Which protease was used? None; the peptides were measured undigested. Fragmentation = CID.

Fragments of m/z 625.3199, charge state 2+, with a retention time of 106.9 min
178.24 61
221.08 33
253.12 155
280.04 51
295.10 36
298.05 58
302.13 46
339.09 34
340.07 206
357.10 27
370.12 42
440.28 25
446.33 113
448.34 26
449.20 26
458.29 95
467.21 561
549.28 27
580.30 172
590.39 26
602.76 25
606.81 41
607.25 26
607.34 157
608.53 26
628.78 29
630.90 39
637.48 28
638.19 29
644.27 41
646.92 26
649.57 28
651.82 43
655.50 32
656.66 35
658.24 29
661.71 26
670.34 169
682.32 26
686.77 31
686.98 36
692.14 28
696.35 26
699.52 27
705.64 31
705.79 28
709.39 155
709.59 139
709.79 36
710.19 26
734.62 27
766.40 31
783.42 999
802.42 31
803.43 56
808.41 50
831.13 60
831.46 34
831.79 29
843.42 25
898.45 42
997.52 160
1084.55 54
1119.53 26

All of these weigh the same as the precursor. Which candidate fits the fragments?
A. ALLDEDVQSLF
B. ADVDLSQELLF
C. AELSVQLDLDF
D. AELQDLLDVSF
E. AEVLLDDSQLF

Best fit: D
Matches among the b and y ions: 1 for A, 1 for B, 1 for C, 9 for D and 2 for E.

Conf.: near certain
What each peak is: {"y2": 253.12, "int. DVS": 302.13, "y4-H2O": 449.20, "y4": 467.21, "y5": 580.30, "b6": 670.34, "b7-NH3": 766.40, "b7": 783.42, "y7": 808.41, "b8": 898.45, "b9": 997.52, "b10": 1084.55}